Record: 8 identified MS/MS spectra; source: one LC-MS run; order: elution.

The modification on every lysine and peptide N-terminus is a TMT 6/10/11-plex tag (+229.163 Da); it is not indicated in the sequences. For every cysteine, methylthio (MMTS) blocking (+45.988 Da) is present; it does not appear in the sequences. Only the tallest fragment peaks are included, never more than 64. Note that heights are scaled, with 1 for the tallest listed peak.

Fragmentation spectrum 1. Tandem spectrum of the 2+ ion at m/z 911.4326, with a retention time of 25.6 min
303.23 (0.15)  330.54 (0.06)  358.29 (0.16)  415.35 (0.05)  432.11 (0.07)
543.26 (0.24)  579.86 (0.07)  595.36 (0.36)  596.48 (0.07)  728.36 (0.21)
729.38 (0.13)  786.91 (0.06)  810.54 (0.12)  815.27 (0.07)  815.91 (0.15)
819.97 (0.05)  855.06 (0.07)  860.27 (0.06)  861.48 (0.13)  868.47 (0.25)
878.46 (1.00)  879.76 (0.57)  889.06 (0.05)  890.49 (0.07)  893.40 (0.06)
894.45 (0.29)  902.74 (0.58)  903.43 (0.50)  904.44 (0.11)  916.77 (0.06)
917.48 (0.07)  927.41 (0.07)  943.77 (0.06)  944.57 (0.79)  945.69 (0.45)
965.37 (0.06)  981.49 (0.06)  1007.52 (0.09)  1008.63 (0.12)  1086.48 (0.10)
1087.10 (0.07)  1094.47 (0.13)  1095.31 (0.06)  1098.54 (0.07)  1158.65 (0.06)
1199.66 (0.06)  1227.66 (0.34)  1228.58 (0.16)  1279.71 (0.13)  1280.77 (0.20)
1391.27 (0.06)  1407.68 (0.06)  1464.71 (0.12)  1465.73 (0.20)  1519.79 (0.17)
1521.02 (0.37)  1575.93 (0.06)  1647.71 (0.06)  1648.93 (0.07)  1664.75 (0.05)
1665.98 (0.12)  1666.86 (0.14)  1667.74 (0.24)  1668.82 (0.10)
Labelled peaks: {"y2+": 303.23, "y4+": 595.36, "y7+": 878.46, "y8+": 1007.52, "y9+": 1094.47, "y11+": 1279.71, "y12+": 1407.68, "y13+": 1464.71, "b1+": 358.29, "b2+": 415.35, "b3+": 543.26, "b5+": 728.36, "b7+": 944.57, "b9+": 1098.54, "b10+": 1227.66, "b12+": 1519.79, "b13+": 1647.71, "y7-NH3+": 861.48, "b7-NH3+": 927.41, "a10+": 1199.66, "precursor-H2O++": 902.74, "y4+ M+1": 596.48, "b5+ M+1": 729.38, "b7+ M+1": 945.69, "y9+ M+1": 1095.31, "b10+ M+1": 1228.58}
Assignment: QGQGQSEPGEYEQR [confident]

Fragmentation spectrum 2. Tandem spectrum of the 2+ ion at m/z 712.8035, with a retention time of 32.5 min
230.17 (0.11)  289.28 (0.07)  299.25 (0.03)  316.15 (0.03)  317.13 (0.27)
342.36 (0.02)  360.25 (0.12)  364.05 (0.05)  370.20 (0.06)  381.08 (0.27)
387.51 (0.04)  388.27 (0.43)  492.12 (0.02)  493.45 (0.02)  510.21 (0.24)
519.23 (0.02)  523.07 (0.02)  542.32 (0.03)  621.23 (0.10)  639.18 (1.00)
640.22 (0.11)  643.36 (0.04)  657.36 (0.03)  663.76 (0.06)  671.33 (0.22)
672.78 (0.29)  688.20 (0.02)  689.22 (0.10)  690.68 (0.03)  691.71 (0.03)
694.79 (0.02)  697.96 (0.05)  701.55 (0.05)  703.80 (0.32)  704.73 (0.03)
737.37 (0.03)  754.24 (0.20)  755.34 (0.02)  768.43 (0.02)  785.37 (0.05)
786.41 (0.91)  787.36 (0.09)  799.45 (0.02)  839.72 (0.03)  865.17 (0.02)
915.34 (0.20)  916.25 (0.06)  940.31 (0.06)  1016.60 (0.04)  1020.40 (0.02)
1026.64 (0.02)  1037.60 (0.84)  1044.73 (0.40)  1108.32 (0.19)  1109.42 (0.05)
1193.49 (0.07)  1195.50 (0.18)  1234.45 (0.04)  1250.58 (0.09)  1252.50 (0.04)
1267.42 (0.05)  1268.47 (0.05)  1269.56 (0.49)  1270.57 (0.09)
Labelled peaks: {"y3+": 381.08, "y4+": 510.21, "y5+": 639.18, "y6+": 754.24, "y8+": 940.31, "y9+": 1037.60, "y9++": 519.23, "y10+": 1108.32, "b1+": 317.13, "b2+": 388.27, "b4+": 542.32, "b5+": 671.33, "b6+": 786.41, "b7+": 915.34, "b8+": 1044.73, "b9+": 1193.49, "b10+": 1250.58, "y3-NH3+": 364.05, "y4-H2O+": 492.12, "y5-H2O+": 621.23, "y6-NH3+": 737.37, "y9-NH3+": 1020.40, "b2-H2O+": 370.20, "b6-H2O+": 768.43, "a1+": 289.28, "a2+": 360.25, "a5+": 643.36, "precursor-H2O++": 703.80, "y5+ M+1": 640.22, "y6+ M+1": 755.34, "b6+ M+1": 787.36, "b7+ M+1": 916.25, "y10+ M+1": 1109.42}
Assignment: SAPGEDEECGR [confident]

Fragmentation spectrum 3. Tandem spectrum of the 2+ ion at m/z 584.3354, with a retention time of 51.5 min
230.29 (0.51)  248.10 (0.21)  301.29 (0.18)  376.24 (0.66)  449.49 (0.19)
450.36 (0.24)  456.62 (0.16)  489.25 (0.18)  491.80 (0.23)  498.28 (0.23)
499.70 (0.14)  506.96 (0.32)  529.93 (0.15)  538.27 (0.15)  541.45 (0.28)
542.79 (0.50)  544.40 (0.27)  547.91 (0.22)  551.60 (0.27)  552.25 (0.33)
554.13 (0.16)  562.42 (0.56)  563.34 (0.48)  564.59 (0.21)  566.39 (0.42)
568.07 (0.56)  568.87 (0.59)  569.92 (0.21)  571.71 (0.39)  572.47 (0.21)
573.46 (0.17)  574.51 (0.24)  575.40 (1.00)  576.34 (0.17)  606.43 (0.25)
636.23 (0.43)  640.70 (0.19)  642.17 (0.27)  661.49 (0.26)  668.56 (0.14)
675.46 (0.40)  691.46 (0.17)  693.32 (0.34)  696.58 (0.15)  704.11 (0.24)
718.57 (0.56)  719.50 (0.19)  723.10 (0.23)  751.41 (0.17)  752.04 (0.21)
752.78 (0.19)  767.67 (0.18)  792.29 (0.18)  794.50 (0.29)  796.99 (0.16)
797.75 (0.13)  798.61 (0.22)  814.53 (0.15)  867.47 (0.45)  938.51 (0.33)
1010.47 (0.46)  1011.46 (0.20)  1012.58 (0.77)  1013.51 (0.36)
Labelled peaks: {"y1+": 376.24, "y3+": 562.42, "y4+": 661.49, "y5+": 718.57, "y6+": 867.47, "b1+": 301.29, "b4+": 606.43, "b5+": 693.32, "b6+": 792.29, "y3-H2O+": 544.40, "b3-H2O+": 489.25, "precursor-H2O++": 575.40, "y5+ M+1": 719.50}
Assignment: ACGVSVK [confident]

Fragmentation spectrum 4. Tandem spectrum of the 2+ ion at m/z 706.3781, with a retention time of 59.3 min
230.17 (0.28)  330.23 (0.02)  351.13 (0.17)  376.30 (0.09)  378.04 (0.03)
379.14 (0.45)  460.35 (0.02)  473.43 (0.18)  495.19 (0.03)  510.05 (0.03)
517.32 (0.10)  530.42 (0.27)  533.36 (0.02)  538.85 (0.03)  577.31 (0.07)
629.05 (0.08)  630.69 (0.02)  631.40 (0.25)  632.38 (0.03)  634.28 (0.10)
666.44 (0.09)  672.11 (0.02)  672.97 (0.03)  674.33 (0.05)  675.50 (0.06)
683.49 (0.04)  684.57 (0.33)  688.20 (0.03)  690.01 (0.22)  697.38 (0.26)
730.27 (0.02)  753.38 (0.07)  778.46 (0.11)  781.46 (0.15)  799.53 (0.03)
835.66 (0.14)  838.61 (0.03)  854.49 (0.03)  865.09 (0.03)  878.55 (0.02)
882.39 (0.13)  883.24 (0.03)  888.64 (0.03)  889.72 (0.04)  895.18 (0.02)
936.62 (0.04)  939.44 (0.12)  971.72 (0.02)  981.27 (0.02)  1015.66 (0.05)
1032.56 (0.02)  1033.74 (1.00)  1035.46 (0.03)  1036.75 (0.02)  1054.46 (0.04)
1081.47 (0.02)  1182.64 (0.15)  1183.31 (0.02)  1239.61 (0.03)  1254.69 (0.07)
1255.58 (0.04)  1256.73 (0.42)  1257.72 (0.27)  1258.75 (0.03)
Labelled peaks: {"y1+": 376.30, "y2+": 473.43, "y3+": 530.42, "y4+": 631.40, "y5+": 778.46, "y6+": 835.66, "y7+": 936.62, "y8+": 1033.74, "y8++": 517.32, "b1+": 379.14, "b3+": 577.31, "b4+": 634.28, "b5+": 781.46, "b6+": 882.39, "b7+": 939.44, "y8-H2O+": 1015.66, "a1+": 351.13, "a5+": 753.38, "a6+": 854.49, "precursor-H2O++": 697.38, "y4+ M+1": 632.38, "b6+ M+1": 883.24}
Assignment: CPTGFTGPK [confident]

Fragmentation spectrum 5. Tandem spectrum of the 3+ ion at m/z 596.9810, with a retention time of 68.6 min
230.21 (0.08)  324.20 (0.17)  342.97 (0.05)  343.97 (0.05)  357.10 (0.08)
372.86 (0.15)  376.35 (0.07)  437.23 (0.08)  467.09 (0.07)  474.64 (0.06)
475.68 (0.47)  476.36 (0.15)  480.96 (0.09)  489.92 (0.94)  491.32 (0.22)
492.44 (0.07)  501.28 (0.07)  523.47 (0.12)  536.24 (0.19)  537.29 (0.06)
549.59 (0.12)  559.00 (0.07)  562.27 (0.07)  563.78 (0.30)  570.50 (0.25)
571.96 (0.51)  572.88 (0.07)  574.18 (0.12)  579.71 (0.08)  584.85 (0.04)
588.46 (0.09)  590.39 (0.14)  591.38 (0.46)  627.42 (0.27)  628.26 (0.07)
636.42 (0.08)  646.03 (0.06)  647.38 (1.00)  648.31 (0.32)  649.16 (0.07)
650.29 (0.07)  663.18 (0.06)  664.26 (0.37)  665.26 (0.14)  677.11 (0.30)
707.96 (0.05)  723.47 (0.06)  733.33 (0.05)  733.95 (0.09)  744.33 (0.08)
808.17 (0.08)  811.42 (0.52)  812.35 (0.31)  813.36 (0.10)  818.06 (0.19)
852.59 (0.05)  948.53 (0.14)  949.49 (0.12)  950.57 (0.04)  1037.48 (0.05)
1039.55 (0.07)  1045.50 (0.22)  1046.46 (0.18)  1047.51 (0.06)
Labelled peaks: {"y2+": 324.20, "y3+": 437.23, "y4+": 536.24, "y5+": 664.26, "y6+": 811.42, "y7+": 948.53, "y8+": 1045.50, "y8++": 523.47, "y9++": 571.96, "y12++": 723.47, "b2+": 491.32, "b3+": 590.39, "b4+": 647.38, "b5+": 744.33, "b5++": 372.86, "b7++": 489.92, "b8++": 563.78, "b9++": 627.42, "b10++": 677.11, "b12++": 808.17, "b7-H2O++": 480.96, "precursor-H2O+++": 591.38, "b2+ M+1": 492.44, "y4+ M+1": 537.29, "b4+ M+1": 648.31, "y5+ M+1": 665.26, "y6+ M+1": 812.35, "y8+ M+1": 1046.46}
Assignment: NFVGPPHFQVICR [confident]

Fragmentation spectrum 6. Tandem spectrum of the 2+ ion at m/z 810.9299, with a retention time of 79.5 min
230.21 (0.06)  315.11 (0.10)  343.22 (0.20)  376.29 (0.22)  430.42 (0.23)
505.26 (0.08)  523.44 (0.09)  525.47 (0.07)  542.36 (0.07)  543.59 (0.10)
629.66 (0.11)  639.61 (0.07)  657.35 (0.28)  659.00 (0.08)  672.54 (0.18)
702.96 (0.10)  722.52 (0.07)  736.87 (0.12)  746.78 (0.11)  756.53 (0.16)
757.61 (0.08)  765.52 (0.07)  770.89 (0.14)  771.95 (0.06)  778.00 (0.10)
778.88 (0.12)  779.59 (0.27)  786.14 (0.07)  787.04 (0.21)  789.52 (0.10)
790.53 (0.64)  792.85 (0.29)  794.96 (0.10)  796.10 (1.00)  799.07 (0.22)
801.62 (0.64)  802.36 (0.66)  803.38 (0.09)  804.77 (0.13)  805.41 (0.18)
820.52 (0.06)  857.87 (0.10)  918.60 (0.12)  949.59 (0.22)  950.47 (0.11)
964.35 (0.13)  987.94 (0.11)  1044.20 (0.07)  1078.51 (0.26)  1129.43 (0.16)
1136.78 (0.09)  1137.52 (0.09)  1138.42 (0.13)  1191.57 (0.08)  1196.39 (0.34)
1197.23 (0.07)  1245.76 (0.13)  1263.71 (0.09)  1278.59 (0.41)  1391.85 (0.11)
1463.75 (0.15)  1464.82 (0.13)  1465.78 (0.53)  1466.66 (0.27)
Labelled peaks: {"y1+": 376.29, "y2+": 523.44, "y3+": 672.54, "y5+": 964.35, "y6+": 1078.51, "y7+": 1191.57, "y8+": 1278.59, "b1+": 343.22, "b2+": 430.42, "b3+": 543.59, "b4+": 657.35, "b5+": 820.52, "b6+": 949.59, "b8+": 1245.76, "y2-H2O+": 505.26, "b3-H2O+": 525.47, "a1+": 315.11, "precursor-H2O++": 802.36, "b6+ M+1": 950.47}
Assignment: LSLNYECFK [confident]

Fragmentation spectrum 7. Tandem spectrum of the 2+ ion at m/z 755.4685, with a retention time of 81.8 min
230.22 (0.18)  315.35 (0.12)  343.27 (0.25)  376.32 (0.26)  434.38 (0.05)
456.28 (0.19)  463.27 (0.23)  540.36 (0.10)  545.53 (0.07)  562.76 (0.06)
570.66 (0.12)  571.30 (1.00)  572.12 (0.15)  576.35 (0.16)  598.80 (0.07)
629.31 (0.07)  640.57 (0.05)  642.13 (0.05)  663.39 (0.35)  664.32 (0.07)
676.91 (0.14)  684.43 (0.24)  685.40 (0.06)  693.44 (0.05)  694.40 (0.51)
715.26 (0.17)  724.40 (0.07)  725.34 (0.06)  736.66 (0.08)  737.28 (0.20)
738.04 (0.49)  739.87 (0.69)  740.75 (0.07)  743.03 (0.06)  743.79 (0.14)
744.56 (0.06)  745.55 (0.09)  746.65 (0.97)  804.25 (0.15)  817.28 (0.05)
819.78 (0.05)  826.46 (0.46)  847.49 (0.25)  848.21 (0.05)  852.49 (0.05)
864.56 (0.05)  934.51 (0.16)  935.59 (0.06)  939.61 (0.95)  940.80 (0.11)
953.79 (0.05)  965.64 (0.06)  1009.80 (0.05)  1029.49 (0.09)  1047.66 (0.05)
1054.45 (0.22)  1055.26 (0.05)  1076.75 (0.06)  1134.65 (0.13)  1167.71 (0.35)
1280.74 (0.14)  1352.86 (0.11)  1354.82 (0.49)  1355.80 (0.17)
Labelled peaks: {"y1+": 376.32, "y2+": 463.27, "y3+": 576.35, "y4+": 663.39, "y5+": 826.46, "y6+": 939.61, "y7+": 1054.45, "y8+": 1167.71, "b1+": 343.27, "b2+": 456.28, "b3+": 571.30, "b4+": 684.43, "b5+": 847.49, "b6+": 934.51, "b7+": 1047.66, "b8+": 1134.65, "a1+": 315.35, "precursor-H2O++": 746.65, "b3+ M+1": 572.12, "y4+ M+1": 664.32, "b4+ M+1": 685.40, "b6+ M+1": 935.59, "y6+ M+1": 940.80, "y7+ M+1": 1055.26}
Assignment: ILDLYSLSK [confident]

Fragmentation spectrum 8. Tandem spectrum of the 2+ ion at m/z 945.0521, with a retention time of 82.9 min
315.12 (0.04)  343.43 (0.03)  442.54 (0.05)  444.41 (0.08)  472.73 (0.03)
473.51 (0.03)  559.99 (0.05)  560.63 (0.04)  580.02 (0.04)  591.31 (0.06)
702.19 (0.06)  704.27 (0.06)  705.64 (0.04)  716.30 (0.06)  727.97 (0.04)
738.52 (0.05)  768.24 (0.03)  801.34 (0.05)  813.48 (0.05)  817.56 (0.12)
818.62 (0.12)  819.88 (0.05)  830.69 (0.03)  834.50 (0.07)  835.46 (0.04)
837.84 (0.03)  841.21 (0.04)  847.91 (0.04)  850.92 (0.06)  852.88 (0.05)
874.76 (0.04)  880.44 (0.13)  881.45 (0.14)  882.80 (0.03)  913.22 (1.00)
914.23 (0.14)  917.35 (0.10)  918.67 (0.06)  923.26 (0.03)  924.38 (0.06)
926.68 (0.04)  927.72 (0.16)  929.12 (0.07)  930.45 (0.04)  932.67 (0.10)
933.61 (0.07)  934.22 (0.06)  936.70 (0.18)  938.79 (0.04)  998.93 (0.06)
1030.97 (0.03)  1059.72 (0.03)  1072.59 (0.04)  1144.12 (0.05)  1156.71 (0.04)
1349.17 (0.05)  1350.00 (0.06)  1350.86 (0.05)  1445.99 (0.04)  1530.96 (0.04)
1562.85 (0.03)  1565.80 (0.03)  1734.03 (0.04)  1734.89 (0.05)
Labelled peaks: {"y8+": 1072.59, "y11+": 1445.99, "b2+": 444.41, "b3+": 591.31, "b4+": 704.27, "b5+": 817.56, "b6-H2O+ or y7-NH3+": 927.72}
Assignment: VDFILQPLGM[+15.9949]GPK [fairly confident]

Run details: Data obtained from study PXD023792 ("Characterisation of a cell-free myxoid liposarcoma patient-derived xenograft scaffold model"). The origin of the sample is Homo sapiens. Sample details: material: decellularised tumour scaffold; clinical group: myxoid liposarcoma. The enzyme used for digestion was trypsin. The mass spectrometer used was Orbitrap Fusion, with CID as the fragmentation method. Expect fragment mass errors of up to 0.5 m/z.